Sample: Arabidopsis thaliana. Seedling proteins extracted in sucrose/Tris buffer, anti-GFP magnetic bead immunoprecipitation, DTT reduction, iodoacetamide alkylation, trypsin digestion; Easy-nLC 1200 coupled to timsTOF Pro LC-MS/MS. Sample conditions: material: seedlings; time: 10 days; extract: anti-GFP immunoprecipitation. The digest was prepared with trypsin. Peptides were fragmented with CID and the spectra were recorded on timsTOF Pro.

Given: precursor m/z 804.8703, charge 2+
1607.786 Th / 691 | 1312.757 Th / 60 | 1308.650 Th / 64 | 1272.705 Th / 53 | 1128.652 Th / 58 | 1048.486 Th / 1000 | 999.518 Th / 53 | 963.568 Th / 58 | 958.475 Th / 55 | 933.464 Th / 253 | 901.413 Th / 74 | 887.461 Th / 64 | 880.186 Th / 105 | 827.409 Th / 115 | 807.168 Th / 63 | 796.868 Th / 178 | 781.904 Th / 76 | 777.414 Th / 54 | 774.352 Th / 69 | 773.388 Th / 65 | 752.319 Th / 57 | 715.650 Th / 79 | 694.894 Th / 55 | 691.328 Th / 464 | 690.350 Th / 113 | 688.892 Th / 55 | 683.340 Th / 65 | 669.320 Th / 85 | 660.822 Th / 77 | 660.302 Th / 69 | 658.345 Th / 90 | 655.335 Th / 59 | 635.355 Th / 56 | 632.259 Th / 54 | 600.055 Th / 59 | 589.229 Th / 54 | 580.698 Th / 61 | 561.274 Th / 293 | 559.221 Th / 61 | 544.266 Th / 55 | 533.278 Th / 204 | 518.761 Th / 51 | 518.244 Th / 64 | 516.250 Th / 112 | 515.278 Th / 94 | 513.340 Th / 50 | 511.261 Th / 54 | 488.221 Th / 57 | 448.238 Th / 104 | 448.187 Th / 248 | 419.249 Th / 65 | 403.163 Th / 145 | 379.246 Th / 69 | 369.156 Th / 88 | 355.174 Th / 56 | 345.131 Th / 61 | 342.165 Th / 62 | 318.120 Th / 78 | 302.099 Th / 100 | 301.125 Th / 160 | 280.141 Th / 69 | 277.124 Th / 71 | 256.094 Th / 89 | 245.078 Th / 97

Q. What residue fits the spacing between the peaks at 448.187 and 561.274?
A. The spacing comes out at 113.087. That corresponds to leucine or isoleucine (L/I), residue mass 113.084.

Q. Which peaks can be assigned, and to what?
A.
y3 +LC(cam)R: 448.238
y5 +EN: 691.328
y7 +EI: 933.464
y8 +D: 1048.486
y10 +FI: 1308.650
b4: 448.187
b5 +I: 561.274
y2-NH3: 318.120
b8-NH3: 901.413
a5: 533.278

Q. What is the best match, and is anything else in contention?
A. GNEFIDEIENLC(cam)R (prob. 99%)

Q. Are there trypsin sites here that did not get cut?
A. No missed cleavages.

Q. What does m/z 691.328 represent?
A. The peak at m/z 691.328 comes from y5, that is, the last 5 residues (ENLCR), charge 1+.

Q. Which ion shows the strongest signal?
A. m/z 1048.486 is labelled y8, which refers to the last 8 residues (DEIENLCR), charge 1+.

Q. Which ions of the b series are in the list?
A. b4 and b5.